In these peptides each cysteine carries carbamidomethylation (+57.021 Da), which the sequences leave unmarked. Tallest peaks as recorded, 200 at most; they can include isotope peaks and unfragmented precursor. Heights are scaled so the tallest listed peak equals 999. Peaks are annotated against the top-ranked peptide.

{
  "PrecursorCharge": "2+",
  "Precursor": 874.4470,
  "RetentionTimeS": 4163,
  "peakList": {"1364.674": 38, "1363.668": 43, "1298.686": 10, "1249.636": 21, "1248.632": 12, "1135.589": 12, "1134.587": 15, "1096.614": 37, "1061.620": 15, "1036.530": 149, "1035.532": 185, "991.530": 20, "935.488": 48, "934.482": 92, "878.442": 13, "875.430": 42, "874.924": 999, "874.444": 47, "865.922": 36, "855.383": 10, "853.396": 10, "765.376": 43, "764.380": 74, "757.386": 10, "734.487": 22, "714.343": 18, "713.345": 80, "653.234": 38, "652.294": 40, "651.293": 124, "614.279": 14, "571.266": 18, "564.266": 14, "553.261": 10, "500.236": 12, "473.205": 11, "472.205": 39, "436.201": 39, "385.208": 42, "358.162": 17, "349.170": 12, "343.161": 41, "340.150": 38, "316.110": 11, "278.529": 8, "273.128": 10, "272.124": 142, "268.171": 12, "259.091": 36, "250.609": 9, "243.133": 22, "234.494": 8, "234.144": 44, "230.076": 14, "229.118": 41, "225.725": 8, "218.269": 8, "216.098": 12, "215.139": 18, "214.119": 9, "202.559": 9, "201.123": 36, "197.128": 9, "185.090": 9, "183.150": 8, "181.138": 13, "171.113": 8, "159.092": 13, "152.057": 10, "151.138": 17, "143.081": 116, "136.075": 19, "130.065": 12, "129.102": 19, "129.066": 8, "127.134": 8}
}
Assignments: 1035.53 (y10) | 1036.53 (y10 13C) | 272.12 (b2) | 651.29 (y6) | 143.08 (b1) | 934.48 (y9) | 713.35 (b6) | 764.38 (y7) | 935.49 (y9 13C) | 874.44 (prec^2) | 234.14 (y2) | 1363.67 (y13) | 385.21 (b3) | 343.16 (int LDN) | 229.12 (int LD) | 652.29 (y6 13C) | 436.20 (y4) | 472.21 (int ELDN) | 1364.67 (y13 13C) | 340.15 (int ELD-18) | 201.12 (int VT) | 865.92 (prec-17^2) | 243.13 (int EL) | 129.10 (y1-18) | 714.34 (b6 13C) | 215.14 (int EL-28) | 358.16 (int ELD) | 1134.59 (y11) | 230.08 (int DN) | 614.28 (b5) | 564.27 (y5) | 1135.59 (y11 13C) | 1248.63 (y12) | 349.17 (y3) | 500.24 (b4) | 216.10 (int SQ) | 473.21 (int ELDN 13C) | 273.13 (b2 13C) | 853.40 (b8-18) | 214.12 (int NV) | 171.11 (int GL)
Peptide: [Carbamyl]-VELDNVTGLLSQSDSK
Confidence in the match: 0.90
PTMs: carbamylation on the N-terminus
Elemental formula: C72H122N20O30
Calculated mass: 1746.8636 Da
Precursor error: +9.1 ppm
Cleavages seen: 13 of 15
From protein: Myosin-9 (MYH9, P35579)

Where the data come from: Sample from Homo sapiens. The data were collected using HCD fragmentation.